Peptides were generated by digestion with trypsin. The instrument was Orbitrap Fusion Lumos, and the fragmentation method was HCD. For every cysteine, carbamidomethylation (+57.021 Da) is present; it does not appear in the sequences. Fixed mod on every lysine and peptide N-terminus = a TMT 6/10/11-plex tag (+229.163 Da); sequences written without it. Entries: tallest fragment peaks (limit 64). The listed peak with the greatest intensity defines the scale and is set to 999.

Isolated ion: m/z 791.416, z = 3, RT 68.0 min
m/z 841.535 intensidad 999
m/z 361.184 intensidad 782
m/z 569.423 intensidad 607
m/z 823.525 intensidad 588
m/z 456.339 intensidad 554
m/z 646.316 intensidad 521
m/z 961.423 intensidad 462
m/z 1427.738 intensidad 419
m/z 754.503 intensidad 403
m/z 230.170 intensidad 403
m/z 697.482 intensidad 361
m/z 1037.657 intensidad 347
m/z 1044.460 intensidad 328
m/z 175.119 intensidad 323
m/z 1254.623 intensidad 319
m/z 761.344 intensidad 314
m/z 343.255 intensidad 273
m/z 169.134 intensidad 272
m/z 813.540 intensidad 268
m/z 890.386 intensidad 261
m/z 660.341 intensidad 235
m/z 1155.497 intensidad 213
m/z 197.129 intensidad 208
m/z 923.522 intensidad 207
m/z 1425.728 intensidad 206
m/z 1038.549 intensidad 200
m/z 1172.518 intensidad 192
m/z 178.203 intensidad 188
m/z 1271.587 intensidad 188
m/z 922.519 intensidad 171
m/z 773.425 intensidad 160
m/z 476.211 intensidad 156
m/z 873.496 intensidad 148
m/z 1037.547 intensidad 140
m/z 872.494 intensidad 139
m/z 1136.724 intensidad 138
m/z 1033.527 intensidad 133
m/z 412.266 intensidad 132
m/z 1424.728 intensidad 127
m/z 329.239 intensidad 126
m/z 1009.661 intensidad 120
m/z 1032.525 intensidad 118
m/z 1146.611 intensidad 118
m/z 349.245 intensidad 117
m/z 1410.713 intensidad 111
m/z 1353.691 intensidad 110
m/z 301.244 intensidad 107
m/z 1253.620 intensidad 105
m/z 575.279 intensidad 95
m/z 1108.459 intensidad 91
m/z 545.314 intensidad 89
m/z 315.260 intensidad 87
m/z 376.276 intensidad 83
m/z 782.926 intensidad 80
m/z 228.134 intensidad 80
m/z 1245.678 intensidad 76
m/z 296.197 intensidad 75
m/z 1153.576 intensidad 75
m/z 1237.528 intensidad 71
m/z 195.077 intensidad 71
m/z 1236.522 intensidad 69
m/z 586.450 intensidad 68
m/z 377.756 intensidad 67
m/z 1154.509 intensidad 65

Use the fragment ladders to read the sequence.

In neutral form, the 3+ precursor at m/z 791.416 has a mass of 2371.226 Da.

From a start of water plus a proton (19.018), the y ions read from the C-terminal end:
y1 175.119: +156.101 = R
y 361.184: +186.065 = a gap consistent with W, or A + D, or E + G
y 476.211: +115.027 = D
y 575.279: +99.068 = V
y 646.316: +71.037 = A
y 761.344: +115.028 = D
y 890.386: +129.042 = E
y 961.423: +71.037 = A
y 1108.459: +147.036 = M(+15.99)
y 1236.522: +128.063 = Q
Step from the last y ion to MH+: 1135.71 = a stretch of undetermined residues

b ladder, read from the N-terminal end, beginning with a proton (1.007):
b1 343.255: +342.248 = L/I with the terminal +229.16
b2 456.339: +113.084 = L/I
b3 569.423: +113.084 = L/I
b4 697.482: +128.059 = Q
b5 754.503: +57.021 = G
b6 841.535: +87.032 = S
b8 1037.657: +196.122 = a gap consistent with P + V
b9 1136.724: +99.067 = V

Result: LLLQGS[196.122 Da]VQM(ox)AEDAVD[186.065 Da]R, incomplete where a mass is shown. Read L as L or I.

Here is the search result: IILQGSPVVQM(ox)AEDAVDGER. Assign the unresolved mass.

PV weighs 196.121, for the gap of 196.122.
GE weighs 186.064, for the gap of 186.065.
The peptide's calculated mass is 2371.226 Da.

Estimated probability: 0.99
Fragment ions: 175.119 [y1], 361.184 [y3], 476.211 [y4], 575.279 [y5], 646.316 [y6], 761.344 [y7], 890.386 [y8], 961.423 [y9], 1108.459 [y10], 1236.522 [y11], 343.255 [b1], 456.339 [b2], 569.423 [b3], 697.482 [b4], 754.503 [b5], 841.535 [b6], 1037.657 [b8], 1136.724 [b9], 1044.460 [y10-CH4SO], 1172.518 [y11-CH4SO], 1271.587 [y12-CH4SO], 823.525 [b6-H2O], 315.260 [a1], 813.540 [a6], 1009.661 [a8], 169.134 [internal PV-CO], 197.129 [internal PV], 228.134 [internal VQ], 296.197 [internal PVV], 230.170 [cleaved tag], 1237.528 [y11 M+1]